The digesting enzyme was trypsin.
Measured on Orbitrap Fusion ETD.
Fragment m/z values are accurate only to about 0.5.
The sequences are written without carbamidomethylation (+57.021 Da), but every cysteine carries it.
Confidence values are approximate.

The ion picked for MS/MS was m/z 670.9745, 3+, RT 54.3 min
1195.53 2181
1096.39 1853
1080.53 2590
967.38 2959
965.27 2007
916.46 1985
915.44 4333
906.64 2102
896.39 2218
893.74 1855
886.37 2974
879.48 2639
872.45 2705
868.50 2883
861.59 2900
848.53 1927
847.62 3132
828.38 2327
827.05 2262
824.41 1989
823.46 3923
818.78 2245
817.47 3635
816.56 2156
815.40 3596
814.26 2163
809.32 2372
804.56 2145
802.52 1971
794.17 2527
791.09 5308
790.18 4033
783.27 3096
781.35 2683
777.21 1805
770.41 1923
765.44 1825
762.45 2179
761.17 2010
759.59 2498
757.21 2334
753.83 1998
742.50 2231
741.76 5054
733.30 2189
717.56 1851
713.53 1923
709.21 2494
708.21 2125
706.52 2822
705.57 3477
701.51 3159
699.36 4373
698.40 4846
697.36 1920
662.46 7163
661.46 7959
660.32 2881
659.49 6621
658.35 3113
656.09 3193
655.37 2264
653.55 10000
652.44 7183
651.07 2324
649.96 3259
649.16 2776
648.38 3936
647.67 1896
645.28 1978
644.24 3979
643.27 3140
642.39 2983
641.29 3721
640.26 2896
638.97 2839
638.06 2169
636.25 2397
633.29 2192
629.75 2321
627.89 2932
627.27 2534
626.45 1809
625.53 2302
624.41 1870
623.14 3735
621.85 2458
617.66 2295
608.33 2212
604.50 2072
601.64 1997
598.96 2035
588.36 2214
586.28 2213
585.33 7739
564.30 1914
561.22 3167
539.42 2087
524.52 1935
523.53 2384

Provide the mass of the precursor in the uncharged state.
The neutral mass is 2009.902 Da, from (m/z − 1.00728) × 3.

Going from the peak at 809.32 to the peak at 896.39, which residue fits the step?
The distance between the peaks is 87.07, which fits the residue mass of serine (S), 87.03.

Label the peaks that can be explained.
{"585.33": "y5", "828.38": "y7", "915.44": "y8", "652.44": "y12^2", "790.18": "y14^2", "847.62": "y15^2", "561.22": "b5", "708.21": "b6", "809.32": "b7", "896.39": "b8", "1096.39": "b10", "762.45": "b14^2", "586.28": "y5 iso1", "916.46": "y8 iso1"}

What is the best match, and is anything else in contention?
ADMDQFTSSISENPVDVR (confidence 99%)

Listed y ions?
y5, y7, y8, y12, y14 and y15.

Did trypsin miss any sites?
The peptide contains none.

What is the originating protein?
Amyloid beta precursor like protein 2 (Aplp2, Q06335), residues 514 to 531 (shared; other genes: 1).